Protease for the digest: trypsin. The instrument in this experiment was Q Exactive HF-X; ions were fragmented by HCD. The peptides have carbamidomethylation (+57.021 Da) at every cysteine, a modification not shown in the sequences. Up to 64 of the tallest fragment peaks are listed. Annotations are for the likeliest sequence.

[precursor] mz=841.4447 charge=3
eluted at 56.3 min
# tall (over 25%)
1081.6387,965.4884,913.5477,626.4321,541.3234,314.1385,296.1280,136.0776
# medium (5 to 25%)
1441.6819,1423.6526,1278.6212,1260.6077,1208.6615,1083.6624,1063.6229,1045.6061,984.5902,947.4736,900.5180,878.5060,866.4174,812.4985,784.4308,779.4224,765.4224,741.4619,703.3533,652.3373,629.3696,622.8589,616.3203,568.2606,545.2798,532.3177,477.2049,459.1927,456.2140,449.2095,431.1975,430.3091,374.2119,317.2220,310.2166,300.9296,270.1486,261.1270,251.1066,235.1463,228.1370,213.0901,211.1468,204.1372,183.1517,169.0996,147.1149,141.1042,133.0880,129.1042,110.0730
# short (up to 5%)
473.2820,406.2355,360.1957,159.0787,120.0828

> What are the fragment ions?
ion	m/z
y1 +K	147.11
y2 +G	204.14
y3 +L	317.22
y4 +L	430.31
y6 +PV	626.43
y7 +D	741.46
y8 +A	812.50
y9 +T	913.55
y10 +A	984.59
y11 +P	1081.64
y11^2	541.32
y12^2 +Y	622.86
y15^2 +PDT	779.42
b5	545.28
b6 +A	616.32
b7 +S	703.35
b8 +Y	866.42
b9 +V	965.49
b12 +PDT	1278.62
b13 +Y	1441.68
y1-18	129.10
y11-18	1063.62
y11-18^2	532.32
b9-18	947.47
b12-18	1260.61
internal-PA-28	141.10
internal-AS	159.08
internal-PA	169.10
internal-PD	213.09
internal-SY	251.11
internal-YP	261.13
internal-PAT	270.15
internal-PDT-18	296.13
internal-PVL	310.22
internal-PDT	314.14
internal-YVP	360.20
internal-PATAD	456.21
internal-PDTY	477.20
imm(Y)	136.08

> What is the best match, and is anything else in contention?
- DKGMLASYVPDTYPATADPVLLGK (confident, 99%)
Another precursor seems to contribute: LPYVYDAQILVTSAK, charge 2, m/z 840.98; its peaks: b2 211.15, b3 374.21, y4 406.24, b4 473.28, y10 1045.61, y11 1208.66